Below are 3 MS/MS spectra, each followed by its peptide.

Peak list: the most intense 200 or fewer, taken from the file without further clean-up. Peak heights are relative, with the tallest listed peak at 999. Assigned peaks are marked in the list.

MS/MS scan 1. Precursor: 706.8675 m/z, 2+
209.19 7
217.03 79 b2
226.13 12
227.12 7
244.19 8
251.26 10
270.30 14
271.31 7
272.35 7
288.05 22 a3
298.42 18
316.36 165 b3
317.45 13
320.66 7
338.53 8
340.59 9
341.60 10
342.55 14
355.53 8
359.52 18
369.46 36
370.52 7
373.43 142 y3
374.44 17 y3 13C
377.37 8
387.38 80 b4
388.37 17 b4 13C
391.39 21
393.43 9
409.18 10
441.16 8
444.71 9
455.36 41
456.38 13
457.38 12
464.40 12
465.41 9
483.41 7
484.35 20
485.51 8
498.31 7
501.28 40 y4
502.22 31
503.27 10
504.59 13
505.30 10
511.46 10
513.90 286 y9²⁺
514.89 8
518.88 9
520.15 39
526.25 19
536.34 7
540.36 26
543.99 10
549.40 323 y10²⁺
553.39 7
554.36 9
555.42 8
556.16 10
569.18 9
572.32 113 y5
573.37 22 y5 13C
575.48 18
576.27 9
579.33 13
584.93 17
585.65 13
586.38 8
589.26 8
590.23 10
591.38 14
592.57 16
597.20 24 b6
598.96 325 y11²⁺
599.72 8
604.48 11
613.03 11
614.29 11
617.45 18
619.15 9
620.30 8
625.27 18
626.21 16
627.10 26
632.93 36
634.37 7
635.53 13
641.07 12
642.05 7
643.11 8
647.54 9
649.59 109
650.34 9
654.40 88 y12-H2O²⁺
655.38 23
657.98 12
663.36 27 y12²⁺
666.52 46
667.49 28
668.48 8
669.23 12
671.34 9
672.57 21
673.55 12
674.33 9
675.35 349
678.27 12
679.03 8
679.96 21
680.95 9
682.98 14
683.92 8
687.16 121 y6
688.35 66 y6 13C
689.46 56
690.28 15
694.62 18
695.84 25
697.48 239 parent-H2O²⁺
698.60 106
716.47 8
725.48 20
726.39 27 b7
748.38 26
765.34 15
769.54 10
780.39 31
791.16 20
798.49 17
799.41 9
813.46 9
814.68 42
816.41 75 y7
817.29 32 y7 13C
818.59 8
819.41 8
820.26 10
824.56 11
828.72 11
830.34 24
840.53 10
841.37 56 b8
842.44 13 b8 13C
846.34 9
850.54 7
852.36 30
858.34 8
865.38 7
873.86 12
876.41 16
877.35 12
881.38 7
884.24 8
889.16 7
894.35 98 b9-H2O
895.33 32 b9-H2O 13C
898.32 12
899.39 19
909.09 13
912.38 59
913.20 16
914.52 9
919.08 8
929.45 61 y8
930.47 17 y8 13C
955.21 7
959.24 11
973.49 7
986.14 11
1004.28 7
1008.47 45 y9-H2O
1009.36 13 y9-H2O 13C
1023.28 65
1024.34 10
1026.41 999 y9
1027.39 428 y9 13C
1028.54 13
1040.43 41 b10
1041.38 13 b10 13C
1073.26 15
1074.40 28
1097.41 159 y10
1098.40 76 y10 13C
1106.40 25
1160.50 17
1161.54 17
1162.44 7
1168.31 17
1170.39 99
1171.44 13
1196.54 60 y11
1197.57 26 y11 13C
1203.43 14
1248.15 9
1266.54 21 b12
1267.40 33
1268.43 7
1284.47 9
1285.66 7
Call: SEVAPLEDAKPEK (secure)
Error: +0.7 ppm
Cleavages seen: 11 of 12
Protein: ATP synthase subunit gamma (BEMITA_LOCUS2907, A0A9P0A374)

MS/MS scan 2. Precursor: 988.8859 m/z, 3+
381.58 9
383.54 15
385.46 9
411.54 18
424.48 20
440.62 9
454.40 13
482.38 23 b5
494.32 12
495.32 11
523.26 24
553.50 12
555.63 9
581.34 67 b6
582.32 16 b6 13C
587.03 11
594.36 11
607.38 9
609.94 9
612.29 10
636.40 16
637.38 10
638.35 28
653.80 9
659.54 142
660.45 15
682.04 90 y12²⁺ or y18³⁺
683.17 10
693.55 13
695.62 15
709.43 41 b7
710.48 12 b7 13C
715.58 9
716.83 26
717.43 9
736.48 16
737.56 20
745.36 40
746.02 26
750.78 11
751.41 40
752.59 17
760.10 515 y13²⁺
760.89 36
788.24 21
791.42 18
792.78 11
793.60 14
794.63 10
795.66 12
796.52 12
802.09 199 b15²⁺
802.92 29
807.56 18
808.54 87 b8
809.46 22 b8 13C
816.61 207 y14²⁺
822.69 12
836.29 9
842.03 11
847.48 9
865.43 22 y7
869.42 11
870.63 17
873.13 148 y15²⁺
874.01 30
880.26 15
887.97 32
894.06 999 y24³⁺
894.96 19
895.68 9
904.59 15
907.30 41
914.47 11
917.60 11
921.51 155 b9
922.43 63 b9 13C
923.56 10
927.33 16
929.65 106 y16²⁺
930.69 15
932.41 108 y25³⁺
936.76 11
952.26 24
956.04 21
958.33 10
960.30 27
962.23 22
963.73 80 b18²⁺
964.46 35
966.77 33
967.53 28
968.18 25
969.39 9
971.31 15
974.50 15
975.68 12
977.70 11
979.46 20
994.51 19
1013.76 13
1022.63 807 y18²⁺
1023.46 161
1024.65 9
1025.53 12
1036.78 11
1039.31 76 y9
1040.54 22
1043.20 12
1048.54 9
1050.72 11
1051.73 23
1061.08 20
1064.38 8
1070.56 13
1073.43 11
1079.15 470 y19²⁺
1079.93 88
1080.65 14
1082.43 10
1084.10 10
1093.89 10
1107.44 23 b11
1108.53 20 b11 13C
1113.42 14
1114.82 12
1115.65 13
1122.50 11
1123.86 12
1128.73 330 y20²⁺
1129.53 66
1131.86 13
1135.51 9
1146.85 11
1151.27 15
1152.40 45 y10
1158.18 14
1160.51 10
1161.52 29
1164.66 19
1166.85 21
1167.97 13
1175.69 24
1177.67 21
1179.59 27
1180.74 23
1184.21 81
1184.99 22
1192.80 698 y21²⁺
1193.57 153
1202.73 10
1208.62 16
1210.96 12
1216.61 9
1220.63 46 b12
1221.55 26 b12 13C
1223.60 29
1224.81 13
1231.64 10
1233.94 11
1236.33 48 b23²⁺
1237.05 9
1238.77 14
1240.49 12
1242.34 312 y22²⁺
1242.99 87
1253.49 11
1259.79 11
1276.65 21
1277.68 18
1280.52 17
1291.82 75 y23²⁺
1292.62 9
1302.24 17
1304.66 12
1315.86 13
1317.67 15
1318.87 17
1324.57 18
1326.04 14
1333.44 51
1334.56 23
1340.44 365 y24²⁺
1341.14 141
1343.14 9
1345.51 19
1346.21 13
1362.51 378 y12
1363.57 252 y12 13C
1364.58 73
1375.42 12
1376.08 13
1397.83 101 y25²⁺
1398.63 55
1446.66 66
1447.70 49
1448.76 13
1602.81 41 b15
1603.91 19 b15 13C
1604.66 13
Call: GLDPVVQVLGEIILRPLISSEEISMTR (secure)
Error: -0.2 ppm
Cleavages seen: 17 of 26
Protein: Mitochondrial-processing peptidase subunit alpha (BEMITA_LOCUS7211, A0A9P0F3L7)

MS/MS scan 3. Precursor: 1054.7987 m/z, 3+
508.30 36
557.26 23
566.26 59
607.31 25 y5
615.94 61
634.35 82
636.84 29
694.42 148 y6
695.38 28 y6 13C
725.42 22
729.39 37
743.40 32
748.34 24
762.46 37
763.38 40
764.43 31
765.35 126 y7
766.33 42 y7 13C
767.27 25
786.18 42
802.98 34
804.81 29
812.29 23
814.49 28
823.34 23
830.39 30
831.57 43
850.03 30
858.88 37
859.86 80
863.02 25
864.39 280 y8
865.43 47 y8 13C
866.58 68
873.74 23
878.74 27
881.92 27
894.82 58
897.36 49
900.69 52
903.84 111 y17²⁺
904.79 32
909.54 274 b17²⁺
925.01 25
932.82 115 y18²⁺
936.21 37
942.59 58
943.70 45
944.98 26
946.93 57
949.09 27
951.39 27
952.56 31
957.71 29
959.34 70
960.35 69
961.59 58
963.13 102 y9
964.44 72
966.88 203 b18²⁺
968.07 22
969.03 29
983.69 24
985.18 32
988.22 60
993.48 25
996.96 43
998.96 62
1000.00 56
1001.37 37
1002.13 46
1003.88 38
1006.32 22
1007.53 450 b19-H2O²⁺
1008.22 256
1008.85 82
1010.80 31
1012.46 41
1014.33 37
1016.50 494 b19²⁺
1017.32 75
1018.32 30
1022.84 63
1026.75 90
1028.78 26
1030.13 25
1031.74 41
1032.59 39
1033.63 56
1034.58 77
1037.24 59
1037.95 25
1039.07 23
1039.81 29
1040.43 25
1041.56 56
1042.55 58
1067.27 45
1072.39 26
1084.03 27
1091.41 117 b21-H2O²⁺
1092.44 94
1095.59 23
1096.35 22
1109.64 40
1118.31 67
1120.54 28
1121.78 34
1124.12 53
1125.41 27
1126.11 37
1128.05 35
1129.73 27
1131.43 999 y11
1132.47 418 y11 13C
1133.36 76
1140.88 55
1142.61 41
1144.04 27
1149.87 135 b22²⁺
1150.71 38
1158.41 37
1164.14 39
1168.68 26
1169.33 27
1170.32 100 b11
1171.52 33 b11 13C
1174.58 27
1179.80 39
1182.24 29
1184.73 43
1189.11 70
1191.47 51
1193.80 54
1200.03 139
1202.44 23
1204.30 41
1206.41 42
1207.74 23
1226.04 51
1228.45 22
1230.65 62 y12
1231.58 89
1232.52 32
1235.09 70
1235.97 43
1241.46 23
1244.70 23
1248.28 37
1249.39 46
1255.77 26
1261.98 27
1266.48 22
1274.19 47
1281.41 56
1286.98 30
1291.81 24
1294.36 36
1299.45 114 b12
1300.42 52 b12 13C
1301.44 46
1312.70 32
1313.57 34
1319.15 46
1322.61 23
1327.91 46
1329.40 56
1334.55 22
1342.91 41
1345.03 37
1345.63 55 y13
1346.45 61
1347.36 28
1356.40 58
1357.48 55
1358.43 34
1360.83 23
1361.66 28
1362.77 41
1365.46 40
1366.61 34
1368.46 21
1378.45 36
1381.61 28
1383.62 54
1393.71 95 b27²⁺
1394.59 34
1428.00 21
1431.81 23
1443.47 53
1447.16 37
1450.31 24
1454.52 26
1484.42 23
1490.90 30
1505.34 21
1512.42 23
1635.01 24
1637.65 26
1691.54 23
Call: AC[Methylthio]ADIIGHVEDEGPC[Methylthio]NTDVPAVVASVMSDR (probable)
Error: +4.6 ppm
Cleavages seen: 12 of 29
Protein: Peptidase C1A papain C-terminal domain-containing protein (BEMITA_LOCUS11290, A0A9P0AIZ5)

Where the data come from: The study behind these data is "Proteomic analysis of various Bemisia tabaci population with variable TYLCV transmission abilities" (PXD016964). Species sampled: Bemisia tabaci. Whole-body proteomes of nine laboratory-reared whitefly populations from two cryptic species (MEAM1 and MED) differing in their ability to transmit Tomato yellow leaf curl virus were compared. The aim was to find insect and bacterial symbiont proteins associated with efficient virus transmission, with three biological and three technical replicates per population. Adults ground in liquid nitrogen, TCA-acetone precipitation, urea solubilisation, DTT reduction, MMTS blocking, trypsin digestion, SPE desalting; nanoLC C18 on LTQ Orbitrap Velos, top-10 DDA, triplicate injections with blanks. Conditions of this sample: material: whole adult insects; medium: cotton seedlings. Proteins were digested with trypsin. The instrument was LTQ Orbitrap Velos. Fragment masses are of low resolution, good to about 0.5 m/z.